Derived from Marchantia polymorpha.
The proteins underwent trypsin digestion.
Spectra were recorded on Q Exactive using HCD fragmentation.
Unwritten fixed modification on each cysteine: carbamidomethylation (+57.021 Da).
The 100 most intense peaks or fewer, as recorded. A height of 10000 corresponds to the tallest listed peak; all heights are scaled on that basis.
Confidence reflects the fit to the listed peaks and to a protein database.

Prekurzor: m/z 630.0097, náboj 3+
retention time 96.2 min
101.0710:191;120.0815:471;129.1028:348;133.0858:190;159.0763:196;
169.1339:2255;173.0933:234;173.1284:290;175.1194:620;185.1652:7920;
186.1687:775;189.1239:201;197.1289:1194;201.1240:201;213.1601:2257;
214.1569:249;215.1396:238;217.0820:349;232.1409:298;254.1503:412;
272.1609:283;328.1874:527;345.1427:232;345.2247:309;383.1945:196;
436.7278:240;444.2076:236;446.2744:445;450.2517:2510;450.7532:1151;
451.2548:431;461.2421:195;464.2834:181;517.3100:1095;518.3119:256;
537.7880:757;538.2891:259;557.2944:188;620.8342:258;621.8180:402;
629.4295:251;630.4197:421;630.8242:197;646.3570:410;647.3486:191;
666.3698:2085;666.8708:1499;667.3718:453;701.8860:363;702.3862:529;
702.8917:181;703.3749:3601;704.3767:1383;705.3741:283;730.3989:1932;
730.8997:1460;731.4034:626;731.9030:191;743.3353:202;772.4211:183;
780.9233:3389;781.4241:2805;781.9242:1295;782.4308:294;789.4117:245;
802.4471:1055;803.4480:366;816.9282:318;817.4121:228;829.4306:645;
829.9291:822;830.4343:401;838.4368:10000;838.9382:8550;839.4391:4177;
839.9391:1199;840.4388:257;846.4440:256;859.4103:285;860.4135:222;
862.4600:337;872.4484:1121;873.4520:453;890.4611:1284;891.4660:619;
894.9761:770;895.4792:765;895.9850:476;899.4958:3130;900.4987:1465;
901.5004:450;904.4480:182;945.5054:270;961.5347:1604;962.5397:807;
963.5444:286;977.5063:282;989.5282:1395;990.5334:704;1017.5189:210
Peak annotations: -
Peptide: unassigned